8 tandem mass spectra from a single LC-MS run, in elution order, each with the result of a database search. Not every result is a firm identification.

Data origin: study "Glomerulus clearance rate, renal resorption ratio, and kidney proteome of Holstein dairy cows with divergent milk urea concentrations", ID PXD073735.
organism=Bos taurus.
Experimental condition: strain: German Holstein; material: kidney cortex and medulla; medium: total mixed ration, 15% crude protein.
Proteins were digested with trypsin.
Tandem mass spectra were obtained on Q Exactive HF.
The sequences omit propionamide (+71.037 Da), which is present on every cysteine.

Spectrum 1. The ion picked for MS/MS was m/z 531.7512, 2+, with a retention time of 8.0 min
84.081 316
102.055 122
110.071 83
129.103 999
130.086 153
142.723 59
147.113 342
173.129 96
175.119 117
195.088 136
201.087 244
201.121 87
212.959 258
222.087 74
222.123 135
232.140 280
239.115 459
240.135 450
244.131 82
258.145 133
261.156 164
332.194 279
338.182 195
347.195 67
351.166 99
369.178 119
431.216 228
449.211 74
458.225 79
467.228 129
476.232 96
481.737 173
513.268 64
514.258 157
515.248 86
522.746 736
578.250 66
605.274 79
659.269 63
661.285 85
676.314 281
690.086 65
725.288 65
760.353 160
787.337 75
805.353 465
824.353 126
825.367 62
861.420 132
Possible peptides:
1) EKEAEEAEK 99%
Theoretical neutral mass: 1061.4877 Da | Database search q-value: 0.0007 | Neutral mass: 1061.488 Da | Residues the ladder does not order: none
Peak assignments: 84.08 imm K-17; 102.06 a1; 129.10 y1-18; 130.09 y1-17; 147.11 y1; 240.14 b2-18; 258.15 b2; 347.20 y3; 369.18 b3-18; 458.23 b4; 467.23 y8^2; 476.23 y4; 522.75 parent-18^2; 605.27 y5; 676.31 y6; 787.34 b7; 805.35 y7

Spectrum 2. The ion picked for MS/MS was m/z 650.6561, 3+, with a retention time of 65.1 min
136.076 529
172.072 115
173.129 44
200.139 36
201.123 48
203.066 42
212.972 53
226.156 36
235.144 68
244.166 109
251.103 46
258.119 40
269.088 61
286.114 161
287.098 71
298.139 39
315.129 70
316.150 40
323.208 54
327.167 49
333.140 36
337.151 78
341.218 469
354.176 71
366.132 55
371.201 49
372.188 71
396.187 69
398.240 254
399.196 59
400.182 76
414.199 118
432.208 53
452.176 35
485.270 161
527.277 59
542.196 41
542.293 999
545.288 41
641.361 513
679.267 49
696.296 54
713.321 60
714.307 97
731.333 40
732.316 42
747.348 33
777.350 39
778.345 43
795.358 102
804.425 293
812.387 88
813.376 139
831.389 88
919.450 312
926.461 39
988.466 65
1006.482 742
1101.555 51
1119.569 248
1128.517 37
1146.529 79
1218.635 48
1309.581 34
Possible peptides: not identified
Neutral mass: 1948.946 Da

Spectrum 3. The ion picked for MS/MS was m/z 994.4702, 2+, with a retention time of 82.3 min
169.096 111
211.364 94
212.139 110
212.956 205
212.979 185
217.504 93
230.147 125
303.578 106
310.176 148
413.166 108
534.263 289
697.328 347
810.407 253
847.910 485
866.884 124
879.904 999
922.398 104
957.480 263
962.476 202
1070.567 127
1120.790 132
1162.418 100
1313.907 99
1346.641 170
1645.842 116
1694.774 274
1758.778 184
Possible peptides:
1) TKPADEEM(+15.99)LFIYSHYK 90%
Theoretical neutral mass: 1986.9397 Da | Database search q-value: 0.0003 | Neutral mass: 1986.926 Da | Residues the ladder does not order: T1-K2, P3-E6, E7-M8, S13-H14, Y15-K16
Peak assignments: 169.10 PA internal; 212.14 b2-18; 230.15 b2; 310.18 y2; 413.17 PADE internal; 534.26 y4; 697.33 y5; 810.41 y6; 879.90 y14^2; 957.48 y7; 962.48 parent-64^2; 1070.57 y8; 1346.64 y10; 1758.78 y14

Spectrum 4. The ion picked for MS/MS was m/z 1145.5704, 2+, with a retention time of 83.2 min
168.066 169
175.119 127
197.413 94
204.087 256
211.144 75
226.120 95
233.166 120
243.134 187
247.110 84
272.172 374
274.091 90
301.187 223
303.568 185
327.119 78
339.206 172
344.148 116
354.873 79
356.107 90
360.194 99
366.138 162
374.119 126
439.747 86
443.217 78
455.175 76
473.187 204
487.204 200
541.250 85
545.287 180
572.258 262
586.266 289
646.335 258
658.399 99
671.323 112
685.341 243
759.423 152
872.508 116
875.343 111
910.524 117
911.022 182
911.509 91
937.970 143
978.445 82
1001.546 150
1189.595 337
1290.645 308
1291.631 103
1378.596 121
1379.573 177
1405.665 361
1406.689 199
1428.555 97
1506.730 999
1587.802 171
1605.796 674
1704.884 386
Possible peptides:
1) IEEDVVVTDTGMELLTCVPR 99%
Theoretical neutral mass: 2289.1232 Da | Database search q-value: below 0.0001 | Neutral mass: 2289.126 Da | Residues the ladder does not order: I1-E2, E3-D4, T8-D9, T10-M12, C17-V18
Peak assignments: 175.12 y1; 243.13 b2; 272.17 y2; 344.15 EDV internal; 356.11 EED-18 internal; 374.12 EED internal; 443.22 EDVV internal; 473.19 EEDV internal; 487.20 b4; 545.29 y4; 586.27 b5; 646.34 y5; 685.34 b6; 759.42 y6; 872.51 y7; 1001.55 y8; 1290.65 y11; 1506.73 y13; 1587.80 y14-18; 1605.80 y14

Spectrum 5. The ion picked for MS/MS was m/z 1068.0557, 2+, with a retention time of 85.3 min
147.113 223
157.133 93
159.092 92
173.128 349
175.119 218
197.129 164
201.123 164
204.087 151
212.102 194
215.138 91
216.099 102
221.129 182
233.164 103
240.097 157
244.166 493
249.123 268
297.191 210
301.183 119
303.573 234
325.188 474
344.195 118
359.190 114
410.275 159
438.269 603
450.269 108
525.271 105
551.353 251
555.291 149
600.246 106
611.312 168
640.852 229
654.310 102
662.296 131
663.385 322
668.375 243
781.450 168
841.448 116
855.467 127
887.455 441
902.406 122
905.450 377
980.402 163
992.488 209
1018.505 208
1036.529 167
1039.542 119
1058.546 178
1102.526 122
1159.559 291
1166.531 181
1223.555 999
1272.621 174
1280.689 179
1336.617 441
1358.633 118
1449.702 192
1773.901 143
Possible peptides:
1) LTFPGGLLIGCSPGFM(+15.99)NVPK 99%
Theoretical neutral mass: 2134.0955 Da | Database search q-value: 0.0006 | Neutral mass: 2134.097 Da | Residues the ladder does not order: L1-T2, P4-I9, P13-V18
Peak assignments: 147.11 y1; 197.13 b2-18; 212.10 PGG internal; 215.14 b2; 244.17 y2; 325.19 PGGL internal; 344.20 b3-18; 438.27 PGGLL internal; 551.35 PGGLLI internal; 555.29 b6-18; 662.30 PGFM(+15.99)NV internal; 668.38 b7-18; 887.46 y17^2; 905.45 y8; 992.49 y9; 1159.56 y11-64; 1166.53 y10; 1223.56 y11; 1773.90 y17

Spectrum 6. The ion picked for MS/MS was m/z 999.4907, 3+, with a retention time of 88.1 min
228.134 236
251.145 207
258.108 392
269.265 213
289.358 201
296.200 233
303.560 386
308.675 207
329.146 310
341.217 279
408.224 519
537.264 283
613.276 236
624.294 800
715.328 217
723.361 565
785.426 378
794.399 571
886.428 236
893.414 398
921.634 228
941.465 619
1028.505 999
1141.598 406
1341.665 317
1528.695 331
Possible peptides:
1) LLGGLMEADVNEEGVQEALSFAVSEFNK 90%
Theoretical neutral mass: 2995.4485 Da | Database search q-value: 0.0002 | Neutral mass: 2995.450 Da | Residues the ladder does not order: L1-G4, L5-A8, D9-Q16, E17-A18, F26-K28
Peak assignments: 228.13 VQ internal; 258.11 QE internal; 329.15 DVN internal; 341.22 b4; 408.22 y3; 537.26 y4; 624.29 y5; 723.36 y6; 785.43 b8; 794.40 y7; 941.47 y8; 1028.51 y9; 1141.60 y10; 1341.67 y12

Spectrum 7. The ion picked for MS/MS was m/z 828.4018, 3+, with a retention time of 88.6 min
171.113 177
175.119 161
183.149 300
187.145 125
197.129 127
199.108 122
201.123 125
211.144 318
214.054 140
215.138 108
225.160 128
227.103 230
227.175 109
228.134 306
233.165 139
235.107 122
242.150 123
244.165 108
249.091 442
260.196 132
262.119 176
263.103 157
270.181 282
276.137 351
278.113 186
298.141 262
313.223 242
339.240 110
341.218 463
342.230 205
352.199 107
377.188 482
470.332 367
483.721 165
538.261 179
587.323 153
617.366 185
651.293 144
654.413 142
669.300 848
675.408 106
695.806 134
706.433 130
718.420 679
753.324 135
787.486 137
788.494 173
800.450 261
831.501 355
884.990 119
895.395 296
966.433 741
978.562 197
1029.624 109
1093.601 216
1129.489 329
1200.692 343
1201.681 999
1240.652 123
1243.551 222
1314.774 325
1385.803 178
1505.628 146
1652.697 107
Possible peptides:
1) TLHEGMPEAYNFDFITM(+15.99)KPIL 99%
Theoretical neutral mass: 2482.1913 Da | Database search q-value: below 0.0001 | Neutral mass: 2482.184 Da | Residues the ladder does not order: T1-L2, E4-G5, P7-E8, K18-L21
Peak assignments: 187.15 a2; 197.13 b2-18; 215.14 b2; 227.18 y2-18; 298.14 PEA internal; 339.24 KPI internal; 352.20 b3; 470.33 y4; 483.72 b9^2; 538.26 b5; 617.37 y5; 651.29 b6-18; 654.41 y6-64; 669.30 b6; 695.81 b12^2; 718.42 y6; 753.32 b13^2; 831.50 y7; 895.40 b8; 966.43 b9; 978.56 y8; 1093.60 y9; 1129.49 b10; 1240.65 y10; 1243.55 b11; 1505.63 b13; 1652.70 b14

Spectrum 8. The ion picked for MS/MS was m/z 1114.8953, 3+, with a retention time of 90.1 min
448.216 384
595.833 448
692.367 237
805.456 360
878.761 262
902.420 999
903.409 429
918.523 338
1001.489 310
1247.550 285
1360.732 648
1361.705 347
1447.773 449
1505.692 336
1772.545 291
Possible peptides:
1) LHGGVDILISNAAVSPFFGSLMDVPEEVWDK 90%
Theoretical neutral mass: 3341.6642 Da | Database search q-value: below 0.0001 | Neutral mass: 3341.664 Da | Residues the ladder does not order: L1-I7, S10-A12, A13-V14, P16-L21, M22-D23, P25-V28, W29-K31
Peak assignments: 448.22 y3; 595.83 b12^2; 692.37 b7; 805.46 b8; 902.42 y7; 918.52 b9; 1001.49 y8; 1247.55 y10; 1360.73 b14; 1447.77 b15